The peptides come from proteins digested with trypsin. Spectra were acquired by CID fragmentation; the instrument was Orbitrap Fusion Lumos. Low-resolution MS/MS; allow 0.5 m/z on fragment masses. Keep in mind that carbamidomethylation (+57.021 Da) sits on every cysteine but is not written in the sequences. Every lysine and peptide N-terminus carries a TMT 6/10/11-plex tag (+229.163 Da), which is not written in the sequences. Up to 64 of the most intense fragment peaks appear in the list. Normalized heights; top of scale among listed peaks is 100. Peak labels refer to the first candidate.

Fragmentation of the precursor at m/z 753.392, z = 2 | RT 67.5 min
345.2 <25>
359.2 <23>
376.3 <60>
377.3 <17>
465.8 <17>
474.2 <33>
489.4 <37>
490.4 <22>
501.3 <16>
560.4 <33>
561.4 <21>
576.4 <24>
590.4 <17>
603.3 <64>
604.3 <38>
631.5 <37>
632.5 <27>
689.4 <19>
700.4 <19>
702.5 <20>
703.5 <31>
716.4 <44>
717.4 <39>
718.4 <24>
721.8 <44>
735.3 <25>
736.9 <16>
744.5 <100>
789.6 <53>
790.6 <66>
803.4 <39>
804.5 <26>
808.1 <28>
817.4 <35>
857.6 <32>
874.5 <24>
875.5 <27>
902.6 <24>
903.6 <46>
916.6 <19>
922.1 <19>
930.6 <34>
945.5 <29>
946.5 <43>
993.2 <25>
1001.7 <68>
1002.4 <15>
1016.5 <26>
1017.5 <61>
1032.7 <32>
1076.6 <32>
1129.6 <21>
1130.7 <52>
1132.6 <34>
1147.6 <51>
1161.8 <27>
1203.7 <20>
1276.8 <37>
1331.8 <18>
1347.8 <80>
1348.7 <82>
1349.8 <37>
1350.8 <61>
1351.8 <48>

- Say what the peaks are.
  576.4: y5
689.4: y6
345.2: y6^2+
803.4: y7
916.6: y8
1076.6: y9
1147.6: y10
359.2: b1
590.4: b3
703.5: b4
817.4: b5
930.6: b6
1001.7: b7
1132.6: b8
1203.7: b9
1331.8: b10
744.5: precursor-H2O^2+
804.5: y7 isotope

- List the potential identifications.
  EACLNIAMAQR [99%]

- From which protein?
  DDB1- and CUL4-associated factor 5 (DCAF5, Q96JK2), residues 709 to 719.

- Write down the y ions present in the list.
  y5, y6, y7, y8, y9 and y10.

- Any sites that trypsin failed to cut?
  Missed sites: 0.